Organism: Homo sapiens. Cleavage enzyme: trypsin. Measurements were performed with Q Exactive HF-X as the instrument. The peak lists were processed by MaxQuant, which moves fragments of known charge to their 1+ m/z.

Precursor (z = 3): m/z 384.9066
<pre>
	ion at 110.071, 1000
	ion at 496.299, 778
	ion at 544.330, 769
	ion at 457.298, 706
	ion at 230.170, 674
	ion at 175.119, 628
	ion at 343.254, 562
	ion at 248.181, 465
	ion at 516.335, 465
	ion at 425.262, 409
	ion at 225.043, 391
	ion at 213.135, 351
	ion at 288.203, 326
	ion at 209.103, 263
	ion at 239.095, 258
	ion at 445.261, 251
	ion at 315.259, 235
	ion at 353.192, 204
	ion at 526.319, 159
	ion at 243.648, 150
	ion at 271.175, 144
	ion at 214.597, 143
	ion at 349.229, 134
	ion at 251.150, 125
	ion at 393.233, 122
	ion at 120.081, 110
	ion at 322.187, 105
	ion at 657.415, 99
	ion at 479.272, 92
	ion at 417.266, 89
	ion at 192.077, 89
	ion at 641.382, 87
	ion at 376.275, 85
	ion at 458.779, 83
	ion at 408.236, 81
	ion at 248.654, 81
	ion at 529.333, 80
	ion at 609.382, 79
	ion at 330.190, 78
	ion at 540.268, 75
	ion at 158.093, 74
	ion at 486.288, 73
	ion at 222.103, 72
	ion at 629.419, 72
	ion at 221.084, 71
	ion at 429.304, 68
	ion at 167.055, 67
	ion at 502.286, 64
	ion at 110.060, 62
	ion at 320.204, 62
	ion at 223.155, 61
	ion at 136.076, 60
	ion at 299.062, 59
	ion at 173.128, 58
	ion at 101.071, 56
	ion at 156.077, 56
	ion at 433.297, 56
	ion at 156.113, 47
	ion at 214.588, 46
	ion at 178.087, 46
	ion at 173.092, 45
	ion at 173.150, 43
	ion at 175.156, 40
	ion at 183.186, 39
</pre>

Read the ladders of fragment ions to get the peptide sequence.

The precursor's neutral mass is 1151.698 Da, given m/z 384.9066 and charge 3+.

Take water plus a proton (19.018) as the start and read the y series from the C-terminus:
y1 175.119: +156.101 = R
y2 288.203: +113.084 = L/I
y3 425.262: +137.059 = H
y4 496.299: +71.037 = A
y5 609.382: +113.083 = L/I
The whole peptide (MH+) lies 543.32 above the last y ion, matching an open gap

From a start of one proton (1.007), the b ions read from the N-terminal end:
b1 343.254: +342.247 = L/I with the terminal +229.16
b2 457.298: +114.044 = N
b3 544.330: +87.032 = S
b4 657.415: +113.085 = L/I

The sequence assigned to this spectrum is (tmt)-INSLAHLR, and its computed mass is 1151.698 Da. The steps do not tell L from I, so the letters chosen there are not shown by the ladders.

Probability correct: 0.99
Peaks accounted for: 110.071 immonium H | 158.093 y1-17 | 175.119 y1 | 209.103 int AH | 213.135 y3(2+) | 223.155 int HL-28 | 230.170 tag ion | 248.654 y4(2+) | 251.150 int HL | 271.175 y2-17 | 288.203 y2 | 315.259 a1 | 322.187 int LAH | 343.254 b1 | 408.236 y3-17 | 425.262 y3 | 429.304 a2 | 457.298 b2 | 479.272 y4-17 | 496.299 y4 | 516.335 a3 | 526.319 b3-18 | 544.330 b3 | 609.382 y5 | 629.419 a4 | 657.415 b4